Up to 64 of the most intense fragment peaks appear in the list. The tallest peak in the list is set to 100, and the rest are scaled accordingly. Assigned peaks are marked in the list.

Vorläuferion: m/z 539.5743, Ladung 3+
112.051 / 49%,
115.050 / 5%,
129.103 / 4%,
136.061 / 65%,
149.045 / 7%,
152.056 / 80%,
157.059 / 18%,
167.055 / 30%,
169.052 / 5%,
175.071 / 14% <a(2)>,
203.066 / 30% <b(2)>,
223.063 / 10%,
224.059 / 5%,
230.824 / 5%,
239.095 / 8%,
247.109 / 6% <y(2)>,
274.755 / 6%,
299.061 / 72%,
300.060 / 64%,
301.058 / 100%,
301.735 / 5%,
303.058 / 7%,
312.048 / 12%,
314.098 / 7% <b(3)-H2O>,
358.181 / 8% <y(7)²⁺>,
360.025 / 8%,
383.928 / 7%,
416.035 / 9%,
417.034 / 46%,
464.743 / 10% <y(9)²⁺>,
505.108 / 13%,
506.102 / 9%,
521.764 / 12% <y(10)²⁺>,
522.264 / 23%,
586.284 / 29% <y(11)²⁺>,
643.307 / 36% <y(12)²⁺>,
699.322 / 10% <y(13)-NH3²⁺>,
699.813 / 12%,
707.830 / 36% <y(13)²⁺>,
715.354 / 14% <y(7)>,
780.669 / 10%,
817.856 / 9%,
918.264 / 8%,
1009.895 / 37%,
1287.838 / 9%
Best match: SDENENGRPGGRTPM - very high
Elemental formula: C62H101N23O26S
Matched intensity: 22%
Bonds covered: 7 of 14
Source protein: Translation initiation factor IF-2 (infB, Q9AC25)
Termini: one end was not made by the enzyme
Stretches of unproven order: S1-D2, G7-R8, P9-T13, P14-M15

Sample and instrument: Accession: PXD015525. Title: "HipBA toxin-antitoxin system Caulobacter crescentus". Species of origin: Caulobacter vibrioides NA1000. The sample: strain: NA1000; material: cells; genotype: wild type; time: exponential phase; medium: PYE; extract: SCX fraction, IMAC phosphopeptide enrichment. Proteins were subjected to digestion with trypsin. Tandem mass spectra were obtained on Q Exactive by means of HCD fragmentation.